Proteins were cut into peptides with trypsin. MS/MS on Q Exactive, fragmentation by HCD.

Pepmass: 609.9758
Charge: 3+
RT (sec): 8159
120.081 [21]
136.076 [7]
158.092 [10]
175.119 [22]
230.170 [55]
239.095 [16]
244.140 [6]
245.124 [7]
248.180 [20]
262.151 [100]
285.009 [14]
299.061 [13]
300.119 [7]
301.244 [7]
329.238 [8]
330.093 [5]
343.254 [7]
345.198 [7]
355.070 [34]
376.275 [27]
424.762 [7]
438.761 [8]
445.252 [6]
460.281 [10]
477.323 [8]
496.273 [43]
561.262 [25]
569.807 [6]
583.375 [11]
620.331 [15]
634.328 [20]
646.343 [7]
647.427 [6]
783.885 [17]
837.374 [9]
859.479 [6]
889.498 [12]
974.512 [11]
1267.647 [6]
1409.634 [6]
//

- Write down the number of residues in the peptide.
  13 residues long.

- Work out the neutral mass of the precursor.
  It is 1826.906 Da, since (m/z − 1.00728) × 3 gives that value.

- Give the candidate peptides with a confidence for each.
  (+229.16)-LTRFEDFEPSDSR (very high, 99%)

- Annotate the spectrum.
  120.081 [imm F] | 158.092 [y1-NH3] | 175.119 [y1] | 230.170 [whole tag] | 244.140 [y2-H2O] | 245.124 [y2-NH3] | 262.151 [y2] | 300.119 [internal-PSD] | 343.254 [b1] | 438.761 [b5^2+] | 496.273 [b6^2+] | 561.262 [y5] | 569.807 [b7^2+] | 583.375 [b3-NH3] | 634.328 [b8^2+] | 783.885 [b11^2+] | 837.374 [y7] | 859.479 [b5-NH3] | 974.512 [b6-NH3] | 1267.647 [b8]

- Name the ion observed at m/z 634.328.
  The peak at m/z 634.328 belongs to b8^2+, i.e. the first 8 residues (LTRFEDFE), charge 2+.

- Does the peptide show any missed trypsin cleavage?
  The enzyme failed to cut after R3, giving a count of 1.